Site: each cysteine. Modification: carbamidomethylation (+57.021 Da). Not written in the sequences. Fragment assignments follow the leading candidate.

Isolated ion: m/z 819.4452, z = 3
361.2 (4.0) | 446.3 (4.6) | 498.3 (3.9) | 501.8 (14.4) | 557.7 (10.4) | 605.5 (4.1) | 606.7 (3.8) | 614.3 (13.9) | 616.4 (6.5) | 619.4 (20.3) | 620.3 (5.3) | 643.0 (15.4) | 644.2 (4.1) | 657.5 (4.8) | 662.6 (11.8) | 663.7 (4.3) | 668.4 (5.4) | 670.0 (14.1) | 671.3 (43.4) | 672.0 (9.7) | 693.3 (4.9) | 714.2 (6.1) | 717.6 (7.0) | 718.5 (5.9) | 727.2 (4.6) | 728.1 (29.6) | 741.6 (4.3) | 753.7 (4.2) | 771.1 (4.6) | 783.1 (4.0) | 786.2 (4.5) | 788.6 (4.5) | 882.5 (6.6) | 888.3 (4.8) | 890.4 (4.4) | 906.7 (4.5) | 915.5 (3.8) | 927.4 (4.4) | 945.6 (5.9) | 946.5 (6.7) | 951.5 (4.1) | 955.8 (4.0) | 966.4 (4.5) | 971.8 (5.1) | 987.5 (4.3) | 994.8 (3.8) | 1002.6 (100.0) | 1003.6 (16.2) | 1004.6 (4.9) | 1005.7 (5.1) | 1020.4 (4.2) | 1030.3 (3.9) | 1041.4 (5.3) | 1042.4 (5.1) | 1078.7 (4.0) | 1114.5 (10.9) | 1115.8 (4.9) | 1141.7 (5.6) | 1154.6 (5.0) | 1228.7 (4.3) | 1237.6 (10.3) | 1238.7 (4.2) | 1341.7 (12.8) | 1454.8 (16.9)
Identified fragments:
* 1002.6 = y10
* 671.3 = b14 2+
* 728.1 = b15 2+
* 1454.8 = b15
* 1003.6 = y10 13C
* 643.0 = b13 2+
* 501.8 = y10 2+
* 614.3 = b12 2+
* 1341.7 = b14
* 662.6 = b14-H2O 2+
* 1114.5 = b11
* 672.0 = y14 2+
* 717.6 = y7
* 616.4 = y6
* 1141.7 = b24 2+
* 1154.6 = y12-H2O
* 446.3 = y4
* 951.5 = b10
What it could be:
* QPAVGSNSPLYLGGIPTSTGLSALR (90%)
Elemental formula: C108H178N30O35 | Calculated mass: 2455.3071 Da | Share of listed intensity explained: 57% | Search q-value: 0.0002 | Protein match: Slit homolog 3 protein (Slit3, Q9WVB4) | Location: 1268-1292 | Observed mass: 2455.314 Da | Residues the ladder does not order: Q1-L10, P16-S18, G20-L21, S22-L24

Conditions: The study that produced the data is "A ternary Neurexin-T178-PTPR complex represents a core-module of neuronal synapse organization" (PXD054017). Species in the dataset: Mus musculus and Rattus norvegicus. Sample details: material: brain membrane fraction; treatment: affinity purification with anti-NRX1-3; method: Orbitrap Elite, CID top10. Protein cleavage by trypsin. The method of fragmentation was CID. Low-resolution MS/MS; allow 0.5 m/z on fragment masses.